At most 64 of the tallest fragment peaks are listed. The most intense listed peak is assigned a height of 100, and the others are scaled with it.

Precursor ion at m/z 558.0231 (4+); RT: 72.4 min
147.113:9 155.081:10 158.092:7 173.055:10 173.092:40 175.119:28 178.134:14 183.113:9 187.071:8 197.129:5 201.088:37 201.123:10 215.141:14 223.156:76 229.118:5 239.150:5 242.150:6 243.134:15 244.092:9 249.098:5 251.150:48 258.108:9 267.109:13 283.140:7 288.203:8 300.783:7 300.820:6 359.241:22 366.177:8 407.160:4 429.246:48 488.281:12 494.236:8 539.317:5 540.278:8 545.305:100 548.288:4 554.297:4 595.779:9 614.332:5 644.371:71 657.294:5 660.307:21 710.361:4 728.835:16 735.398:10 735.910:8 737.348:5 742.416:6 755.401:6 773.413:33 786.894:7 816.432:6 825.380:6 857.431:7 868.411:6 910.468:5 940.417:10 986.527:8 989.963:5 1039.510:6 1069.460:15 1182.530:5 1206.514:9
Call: HIDGAYVYRN(deam)EHEVGEAIR, probability 95%
Theoretical neutral mass: 2228.0610 Da
Error: +1.0 ppm
Explained intensity: 70%
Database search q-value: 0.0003
Source protein: Aldo-keto reductase family 1 member D1 (Akr1d1, P31210)
Protein positions: 50-68
Neutral mass: 2228.063 Da
Residues the ladder does not order: H1-I2, G4-A5, Y8-N10
Fragment ions: 158.092 is y1-NH3, 173.055 is int DG, 173.092 is int EA-CO, 175.119 is y1, 187.071 is int GE, 201.088 is int EA, 201.123 is int ID-CO, 223.156 is a2, 229.118 is int ID, 244.092 is int DGA, 249.098 is int EH-H2O, 251.150 is b2, 258.108 is int GEA, 267.109 is int EH, 288.203 is y2, 359.241 is y3, 366.177 is b3, 488.281 is y4, 494.236 is b5, 545.305 is y5, 595.779 is b10^2+, 644.371 is y6, 657.294 is b6, 660.307 is b11^2+, 728.835 is b12^2+, 737.348 is y12^2+, 755.401 is y7-H2O, 773.413 is y7, 786.894 is y13^2+, 868.411 is y14^2+, 910.468 is y8, 989.963 is y17^2+, 1039.510 is y9

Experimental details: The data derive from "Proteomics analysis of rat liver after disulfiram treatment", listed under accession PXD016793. The sample comes from Rattus norvegicus. Sample details: strain: Sprague-Dawley; material: liver; treatment: none (standard diet alone); dose: 0 mg/kg body weight; medium: standard diet; time: 12 weeks. Enzyme used for proteolysis: trypsin. The mass spectrometer used was Q Exactive, with HCD as the fragmentation method.